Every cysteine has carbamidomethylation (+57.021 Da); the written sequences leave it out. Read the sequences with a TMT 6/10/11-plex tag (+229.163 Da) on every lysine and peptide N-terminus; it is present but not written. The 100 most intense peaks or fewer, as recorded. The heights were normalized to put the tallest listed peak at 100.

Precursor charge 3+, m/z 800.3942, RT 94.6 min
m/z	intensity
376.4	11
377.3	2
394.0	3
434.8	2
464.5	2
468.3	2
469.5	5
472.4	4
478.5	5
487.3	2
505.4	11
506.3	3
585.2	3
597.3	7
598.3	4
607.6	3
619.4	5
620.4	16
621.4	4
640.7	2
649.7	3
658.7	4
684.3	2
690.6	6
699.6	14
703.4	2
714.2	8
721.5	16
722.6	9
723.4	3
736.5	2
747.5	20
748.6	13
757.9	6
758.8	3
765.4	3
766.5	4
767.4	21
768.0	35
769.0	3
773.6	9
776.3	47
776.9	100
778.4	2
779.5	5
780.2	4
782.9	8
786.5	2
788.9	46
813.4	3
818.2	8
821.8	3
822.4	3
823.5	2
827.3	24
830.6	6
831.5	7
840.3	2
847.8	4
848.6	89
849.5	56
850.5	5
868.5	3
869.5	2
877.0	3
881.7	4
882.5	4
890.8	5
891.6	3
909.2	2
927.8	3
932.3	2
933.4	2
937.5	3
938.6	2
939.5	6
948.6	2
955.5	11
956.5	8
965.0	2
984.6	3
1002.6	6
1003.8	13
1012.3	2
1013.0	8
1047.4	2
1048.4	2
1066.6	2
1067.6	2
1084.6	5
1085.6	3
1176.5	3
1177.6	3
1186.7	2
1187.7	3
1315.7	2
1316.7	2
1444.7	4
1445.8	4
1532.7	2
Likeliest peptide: ELFQTPGPSEESM(+15.99)TDEK
ID confidence: confident
Close rivals: -
Mods: oxidation on M13; Chemical formula: C97[13C]8H165N21[15N]2O38S; Error: -0.3 ppm; Backbone bonds with an ion: 13 of 16; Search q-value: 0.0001; Protein's organism: Homo sapiens; Precursor neutral mass: 2398.161 Da
Peaks accounted for: 376.4 [y1]; 377.3 [y1 isotope]; 472.4 [b2]; 505.4 [y2]; 506.3 [y2 isotope]; 619.4 [b3]; 620.4 [y3]; 621.4 [y3 isotope]; 699.6 [y10 2+]; 703.4 [y4-H2O]; 714.2 [b11-H2O 2+]; 721.5 [y4]; 722.6 [y4 isotope]; 747.5 [b4]; 766.5 [b12 2+]; 767.4 [y12-H2O 2+]; 776.3 [y12 2+]; 818.2 [y13-H2O 2+]; 827.3 [y13 2+]; 848.6 [b5]; 849.5 [b5 isotope]; 868.5 [y5]; 869.5 [y5 isotope]; 937.5 [y6-H2O]; 955.5 [y6]; 956.5 [y6 isotope]; 984.6 [b7-H2O]; 1002.6 [b7]; 1003.8 [b16-H2O 2+]; 1066.6 [y7-H2O]; 1084.6 [y7]; 1085.6 [y7 isotope]; 1186.7 [b9]; 1315.7 [b10]; 1444.7 [b11]

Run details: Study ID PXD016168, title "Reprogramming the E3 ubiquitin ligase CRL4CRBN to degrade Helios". The sample derives from Homo sapiens. Urea lysis, reduction/alkylation, methanol/chloroform precipitation, LysC/trypsin digestion, TMT 11-plex labelling, high-pH reversed-phase fractionation into 24 pooled fractions; nanoLC 190 min gradient on Orbitrap Fusion Lumos. Experimental condition: run type: fraction series; strain: Jurkat; material: cells; health: T-cell acute lymphoblastic leukemia cell line; time: 4 hours; tmt channels: vehicle (DMSO) x3, ALV1 1 µM, ALV2 1 µM; fraction: 12. The peptides result from digestion with trypsin. The measurements used Orbitrap Fusion Lumos as the mass spectrometer and CID for fragmentation. Expect fragment mass errors of up to 0.5 m/z.